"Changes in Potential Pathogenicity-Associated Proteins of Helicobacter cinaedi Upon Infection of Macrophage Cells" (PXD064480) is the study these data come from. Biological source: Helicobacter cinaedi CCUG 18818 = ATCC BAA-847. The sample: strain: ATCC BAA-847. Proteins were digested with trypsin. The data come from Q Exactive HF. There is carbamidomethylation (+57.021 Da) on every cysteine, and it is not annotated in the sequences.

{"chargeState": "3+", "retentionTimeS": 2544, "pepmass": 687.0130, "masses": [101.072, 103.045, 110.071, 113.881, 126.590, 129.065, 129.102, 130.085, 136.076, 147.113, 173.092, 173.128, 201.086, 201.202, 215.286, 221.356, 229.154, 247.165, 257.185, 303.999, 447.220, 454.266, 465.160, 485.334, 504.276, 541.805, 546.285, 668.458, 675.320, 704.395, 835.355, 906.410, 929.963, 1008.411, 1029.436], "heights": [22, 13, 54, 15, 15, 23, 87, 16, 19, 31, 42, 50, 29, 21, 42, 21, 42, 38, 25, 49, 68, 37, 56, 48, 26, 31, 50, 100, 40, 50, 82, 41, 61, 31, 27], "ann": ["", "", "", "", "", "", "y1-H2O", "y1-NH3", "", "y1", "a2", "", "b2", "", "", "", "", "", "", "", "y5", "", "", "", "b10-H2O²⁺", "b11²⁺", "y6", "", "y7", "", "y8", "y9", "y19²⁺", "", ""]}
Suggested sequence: AESTKRPALAGAACEVGAGDK
Confidence in the match: strong, 90%
Elemental formula: C84H143N27O31S; Calculated monoisotopic mass: 2058.0164 Da; Mass error: +0.4 ppm; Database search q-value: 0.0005; Measured neutral mass: 2058.017 Da; Order not fixed by the main ion series: A1-E2, S3-G11, G17-D20